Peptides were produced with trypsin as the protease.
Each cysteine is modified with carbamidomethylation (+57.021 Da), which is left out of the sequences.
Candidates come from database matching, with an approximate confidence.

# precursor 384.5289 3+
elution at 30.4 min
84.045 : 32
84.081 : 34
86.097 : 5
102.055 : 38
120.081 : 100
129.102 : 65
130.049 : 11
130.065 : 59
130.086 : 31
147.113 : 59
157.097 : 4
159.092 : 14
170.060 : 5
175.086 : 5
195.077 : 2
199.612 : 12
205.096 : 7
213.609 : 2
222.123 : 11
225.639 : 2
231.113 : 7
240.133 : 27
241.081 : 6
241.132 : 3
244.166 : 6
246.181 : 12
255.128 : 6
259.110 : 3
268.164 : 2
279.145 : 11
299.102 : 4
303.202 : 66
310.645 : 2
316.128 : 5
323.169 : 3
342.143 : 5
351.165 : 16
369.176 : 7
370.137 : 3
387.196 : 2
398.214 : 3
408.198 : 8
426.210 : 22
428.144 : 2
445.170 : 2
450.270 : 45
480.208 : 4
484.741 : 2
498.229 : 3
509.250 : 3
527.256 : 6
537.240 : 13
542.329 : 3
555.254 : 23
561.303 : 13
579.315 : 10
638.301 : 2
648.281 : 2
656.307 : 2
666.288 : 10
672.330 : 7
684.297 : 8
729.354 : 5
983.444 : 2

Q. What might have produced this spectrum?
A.
- EKWEEFGVK (99%)

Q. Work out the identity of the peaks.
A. 84.045 imm E-H2O, 84.081 imm K-NH3, 102.055 a1, 120.081 imm F, 129.102 y1-H2O, 130.086 y1-NH3, 147.113 y1, 157.097 int GV, 159.092 imm W, 205.096 int FG, 213.609 b3-H2O^2+, 225.639 y4^2+, 240.133 b2-H2O, 246.181 y2, 303.202 y3, 316.128 int WE, 426.210 b3-H2O, 445.170 int WEE, 450.270 y4, 555.254 b4-H2O, 561.303 y5-H2O, 579.315 y5, 684.297 b5-H2O

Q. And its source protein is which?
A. Uncharacterized protein (SMACR_02840, A0A8S8ZV32), residues 115 to 123.

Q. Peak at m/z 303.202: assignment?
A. The ion y3 gives the peak at m/z 303.202; it corresponds to the last 3 residues (GVK), charge 1+.

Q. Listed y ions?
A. y1, y2, y3, y4 and y5.